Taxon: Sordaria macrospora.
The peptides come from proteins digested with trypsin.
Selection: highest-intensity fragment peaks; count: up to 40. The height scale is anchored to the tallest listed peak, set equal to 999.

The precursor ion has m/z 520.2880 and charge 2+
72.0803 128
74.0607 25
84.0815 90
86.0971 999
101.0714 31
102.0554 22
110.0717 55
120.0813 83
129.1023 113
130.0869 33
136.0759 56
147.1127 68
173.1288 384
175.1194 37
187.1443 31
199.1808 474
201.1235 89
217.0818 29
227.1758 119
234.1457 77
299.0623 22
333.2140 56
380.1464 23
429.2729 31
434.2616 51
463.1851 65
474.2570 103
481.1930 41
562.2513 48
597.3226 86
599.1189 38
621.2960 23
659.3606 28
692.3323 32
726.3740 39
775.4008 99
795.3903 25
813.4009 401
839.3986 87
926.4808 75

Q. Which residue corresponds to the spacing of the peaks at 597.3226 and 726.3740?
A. Measured gap 129.0514 versus residue mass 129.0426: a match to glutamate (E).

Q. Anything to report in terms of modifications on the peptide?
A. No, none to report.

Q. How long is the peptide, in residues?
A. Residues: 9.

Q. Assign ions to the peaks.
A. imm V (72.08) | imm T (74.06) | imm K-17 (84.08) | imm L/I (86.10) | imm E (102.06) | y1-18 (129.10) | y1-17 (130.09) | imm Y (136.08) | y1 (147.11) | int LS-28 (173.13) | a2 (199.18) | int LS (201.12) | int SE (217.08) | b2 (227.18) | y2 (234.15) | y3 (333.21) | int SEY (380.15) | y4 (434.26) | int SEYT (481.19) | y5 (597.32) | y6 (726.37) | y7-18 (795.39) | y7 (813.40) | y8 (926.48)

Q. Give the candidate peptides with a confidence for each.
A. ILSEYTVSK
Conf.: 0.99

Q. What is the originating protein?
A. non-specific serine/threonine protein kinase (SMACR_05389, A0A8S8ZMU8), residues 399 to 407.